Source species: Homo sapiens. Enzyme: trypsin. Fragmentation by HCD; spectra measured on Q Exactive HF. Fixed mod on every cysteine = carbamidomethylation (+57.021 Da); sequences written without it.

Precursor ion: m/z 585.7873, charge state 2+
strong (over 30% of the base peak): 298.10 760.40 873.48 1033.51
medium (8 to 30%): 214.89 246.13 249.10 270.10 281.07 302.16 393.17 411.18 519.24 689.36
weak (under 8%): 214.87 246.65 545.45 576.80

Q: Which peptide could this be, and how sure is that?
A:
  HCIAK[+42.0106]SQER, probability 99%

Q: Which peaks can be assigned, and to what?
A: 270.10: a2, 298.10: b2, 393.17: b3-H2O, 411.18: b3, 689.36: y5, 760.40: y6, 873.48: y7, 1033.51: y8

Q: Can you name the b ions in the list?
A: b2 and b3.

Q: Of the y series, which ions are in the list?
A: y5, y6, y7 and y8.